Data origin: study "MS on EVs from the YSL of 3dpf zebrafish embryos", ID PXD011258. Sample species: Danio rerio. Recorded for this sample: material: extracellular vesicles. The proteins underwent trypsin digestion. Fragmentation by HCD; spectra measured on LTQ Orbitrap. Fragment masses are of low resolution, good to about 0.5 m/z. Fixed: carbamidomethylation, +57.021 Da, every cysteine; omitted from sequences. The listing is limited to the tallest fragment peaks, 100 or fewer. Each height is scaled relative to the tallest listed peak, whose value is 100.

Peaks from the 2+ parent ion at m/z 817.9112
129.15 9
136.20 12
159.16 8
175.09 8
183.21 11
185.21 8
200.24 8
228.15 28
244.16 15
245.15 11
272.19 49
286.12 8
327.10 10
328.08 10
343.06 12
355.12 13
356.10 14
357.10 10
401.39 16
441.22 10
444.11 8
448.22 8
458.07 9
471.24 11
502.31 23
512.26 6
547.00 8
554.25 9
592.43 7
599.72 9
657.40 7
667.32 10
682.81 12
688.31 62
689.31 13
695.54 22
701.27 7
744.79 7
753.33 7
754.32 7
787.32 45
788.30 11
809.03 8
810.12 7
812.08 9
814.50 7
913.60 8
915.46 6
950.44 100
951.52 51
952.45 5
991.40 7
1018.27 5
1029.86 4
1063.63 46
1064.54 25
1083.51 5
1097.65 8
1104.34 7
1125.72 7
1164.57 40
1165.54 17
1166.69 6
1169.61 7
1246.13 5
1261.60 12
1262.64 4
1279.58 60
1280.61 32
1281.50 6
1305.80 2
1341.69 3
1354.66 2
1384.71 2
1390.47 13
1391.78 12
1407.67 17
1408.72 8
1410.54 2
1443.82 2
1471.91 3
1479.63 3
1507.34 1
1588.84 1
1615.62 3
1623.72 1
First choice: AGVQDTIYVWTEPR
How sure: 0.99
PTMs: none
Theoretical neutral mass: 1633.8100 Da
Precursor mass error: -1.3 ppm
Intensity explained: 67%
Cleavages seen: 11 of 13
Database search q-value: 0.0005
Source protein: Uncharacterized protein isoform X1 (elapor2a, A0AB32T786)
Measured neutral mass: 1633.808 Da
Residues whose order the peaks leave open: A1-G2, T11-E12
Labelled peaks: 175.09 = y1, 272.19 = y2, 502.31 = y4, 688.31 = y5, 787.32 = y6, 950.44 = y7, 1063.63 = y8, 1164.57 = y9, 1279.58 = y10, 1407.67 = y11, 129.15 = b2, 228.15 = b3, 356.10 = b4, 471.24 = b5, 1261.60 = y10-H2O, 695.54 = y11-H2O²⁺, 554.25 = b6-H2O, 667.32 = b7-H2O, 200.24 = a3, 328.08 = a4, 657.40 = a7, 809.03 = p-H2O²⁺, 136.20 = Y immonium, 159.16 = W immonium, 689.31 = y5 iso1, 788.30 = y6 iso1, 951.52 = y7 iso1, 1064.54 = y8 iso1, 1165.54 = y9 iso1, 1280.61 = y10 iso1, 1408.72 = y11 iso1